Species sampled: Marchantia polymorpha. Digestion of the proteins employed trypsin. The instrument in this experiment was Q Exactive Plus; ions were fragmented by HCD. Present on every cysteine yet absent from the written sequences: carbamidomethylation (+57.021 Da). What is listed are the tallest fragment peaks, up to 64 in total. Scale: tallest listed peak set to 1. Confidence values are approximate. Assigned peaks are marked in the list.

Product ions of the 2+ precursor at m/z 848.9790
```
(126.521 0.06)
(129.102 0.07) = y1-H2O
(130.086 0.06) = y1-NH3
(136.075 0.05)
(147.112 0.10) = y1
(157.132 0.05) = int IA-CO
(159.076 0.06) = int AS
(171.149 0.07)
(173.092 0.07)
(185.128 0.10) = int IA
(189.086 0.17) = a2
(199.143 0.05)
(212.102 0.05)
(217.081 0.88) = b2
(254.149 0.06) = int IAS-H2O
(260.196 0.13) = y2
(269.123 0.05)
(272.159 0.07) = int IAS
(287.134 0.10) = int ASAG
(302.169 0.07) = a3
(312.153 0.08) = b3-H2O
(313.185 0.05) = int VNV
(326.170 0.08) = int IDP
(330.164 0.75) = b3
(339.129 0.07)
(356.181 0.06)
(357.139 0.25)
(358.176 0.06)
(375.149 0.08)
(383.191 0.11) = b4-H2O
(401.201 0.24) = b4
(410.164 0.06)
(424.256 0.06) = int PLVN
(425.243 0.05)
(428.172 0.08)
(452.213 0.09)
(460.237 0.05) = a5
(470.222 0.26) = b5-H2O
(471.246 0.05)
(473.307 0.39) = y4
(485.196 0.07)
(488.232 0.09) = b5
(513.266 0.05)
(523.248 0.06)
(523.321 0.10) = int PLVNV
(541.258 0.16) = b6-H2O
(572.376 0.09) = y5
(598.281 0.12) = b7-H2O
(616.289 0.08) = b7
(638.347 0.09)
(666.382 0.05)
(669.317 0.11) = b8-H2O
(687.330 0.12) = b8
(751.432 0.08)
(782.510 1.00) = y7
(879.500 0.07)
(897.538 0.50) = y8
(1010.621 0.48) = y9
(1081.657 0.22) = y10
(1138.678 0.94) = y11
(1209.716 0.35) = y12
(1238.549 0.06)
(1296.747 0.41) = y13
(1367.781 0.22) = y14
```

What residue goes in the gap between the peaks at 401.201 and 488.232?
With a residue mass of 87.032, serine (S) matches the gap of 87.031.

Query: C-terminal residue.
Lysine, i.e. K.

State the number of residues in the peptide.
A total of 17 residues.

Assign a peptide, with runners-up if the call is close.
{"SEIASAGAIDPLVNVLK": "firm"}

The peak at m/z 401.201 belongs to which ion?
That's b4 at m/z 401.201, in other words the first 4 residues (SEIA), charge 1+.